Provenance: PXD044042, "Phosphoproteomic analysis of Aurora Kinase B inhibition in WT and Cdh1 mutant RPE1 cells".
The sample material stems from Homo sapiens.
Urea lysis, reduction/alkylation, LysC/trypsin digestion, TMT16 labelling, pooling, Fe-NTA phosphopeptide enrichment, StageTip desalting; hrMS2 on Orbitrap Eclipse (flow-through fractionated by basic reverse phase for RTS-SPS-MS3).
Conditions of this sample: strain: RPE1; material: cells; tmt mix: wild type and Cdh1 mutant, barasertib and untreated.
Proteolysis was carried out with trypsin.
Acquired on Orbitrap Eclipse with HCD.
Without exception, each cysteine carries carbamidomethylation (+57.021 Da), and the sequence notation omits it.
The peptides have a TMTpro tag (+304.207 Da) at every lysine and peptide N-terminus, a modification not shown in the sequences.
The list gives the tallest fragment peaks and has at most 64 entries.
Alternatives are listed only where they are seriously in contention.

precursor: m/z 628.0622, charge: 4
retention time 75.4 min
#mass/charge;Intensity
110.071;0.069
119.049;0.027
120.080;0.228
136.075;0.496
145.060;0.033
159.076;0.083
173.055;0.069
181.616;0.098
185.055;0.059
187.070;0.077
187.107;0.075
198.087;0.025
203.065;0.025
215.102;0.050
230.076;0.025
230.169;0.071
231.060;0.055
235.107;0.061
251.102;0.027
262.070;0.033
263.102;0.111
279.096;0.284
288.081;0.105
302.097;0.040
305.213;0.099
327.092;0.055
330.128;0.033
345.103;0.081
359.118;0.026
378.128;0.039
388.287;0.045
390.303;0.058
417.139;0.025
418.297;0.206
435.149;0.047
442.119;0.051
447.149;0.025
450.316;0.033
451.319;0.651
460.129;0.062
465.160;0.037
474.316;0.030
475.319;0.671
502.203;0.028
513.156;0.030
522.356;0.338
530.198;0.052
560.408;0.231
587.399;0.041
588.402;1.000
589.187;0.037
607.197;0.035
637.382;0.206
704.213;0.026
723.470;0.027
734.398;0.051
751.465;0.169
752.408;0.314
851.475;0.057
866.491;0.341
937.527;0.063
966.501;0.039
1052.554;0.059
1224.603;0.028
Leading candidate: LGIYDADGDGDFDVDDAK (99%)
Elemental formula: C97[13C]14H167N21[15N]4O40 | Error: +1.7 ppm | Share of listed intensity explained: 88% | Bonds covered: 14 of 17 | Protein match: Aspartyl/asparaginyl beta-hydroxylase (ASPH, Q12797) | Location: 87-104
Annotation:
  120.080 imm(F)
  136.075 imm(Y)
  145.060 int. DG-CO
  159.076 int. DA-CO
  173.055 int. DG
  187.070 int. DA
  187.107 int. DV-CO
  203.065 int. DD-CO
  215.102 int. DV
  230.076 int. GDG
  231.060 int. DD
  235.107 int. DF-CO
  251.102 int. YD-CO
  263.102 int. DF
  279.096 int. YD
  288.081 int. DGD
  302.097 int. DAD
  305.213 whole tag
  330.128 int. DVD
  345.103 int. DGDG
  359.118 int. DADG
  378.128 int. DFD
  390.303 a(1)+
  418.297 b(1)+
  435.149 int. DGDF
  451.319 y(1)+
  465.160 int. YDAD
  475.319 b(2)+
  522.356 y(2)+
  560.408 a(3)+
  588.402 b(3)+
  637.382 y(3)+
  723.470 a(4)+
  734.398 y(4)-H2O+
  751.465 b(4)+
  752.408 y(4)+
  851.475 y(5)+
  866.491 b(5)+
  937.527 b(6)+
  966.501 y(6)+
  1052.554 b(7)+
  1224.603 b(9)+